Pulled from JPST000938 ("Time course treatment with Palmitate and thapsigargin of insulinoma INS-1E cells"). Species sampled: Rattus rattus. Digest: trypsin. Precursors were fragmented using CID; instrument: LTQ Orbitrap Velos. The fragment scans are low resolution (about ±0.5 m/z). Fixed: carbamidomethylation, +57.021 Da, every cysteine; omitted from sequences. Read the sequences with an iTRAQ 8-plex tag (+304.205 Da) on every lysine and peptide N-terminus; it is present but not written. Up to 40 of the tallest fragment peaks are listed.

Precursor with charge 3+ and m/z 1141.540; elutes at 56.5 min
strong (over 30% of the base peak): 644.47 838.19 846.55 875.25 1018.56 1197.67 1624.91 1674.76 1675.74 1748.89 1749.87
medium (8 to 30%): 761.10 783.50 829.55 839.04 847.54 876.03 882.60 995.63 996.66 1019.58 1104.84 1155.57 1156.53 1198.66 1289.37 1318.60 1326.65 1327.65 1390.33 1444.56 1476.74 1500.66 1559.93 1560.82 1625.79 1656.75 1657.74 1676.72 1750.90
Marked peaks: 1674.76 is y15, 1748.89 is b12, 1675.74 is y15+i, 1749.87 is b12+i, 838.19 is y15^2, 875.25 is b12^2, 1197.67 is b7, 644.47 is y5, 1018.56 is y9, 846.55 is y7, 1624.91 is b26^2, 1155.57 is y10, 1289.37 is b20^2, 1198.66 is b7+i, 882.60 is b4, 1326.65 is b8, 1019.58 is y9+i, 995.63 is b5, 783.50 is b3, 761.10 is b10^2, 847.54 is y7+i, 1390.33 is b22^2, 1318.60 is y11, 1476.74 is y13, 1327.65 is b8+i, 1156.53 is y10+i, 996.66 is b5+i
Best hit: FW[Oxidation]EVISDEHGIDPTGTYHGDSDLQLDR
Estimated confidence: 0.70
Neutral mass: 3421.598 Da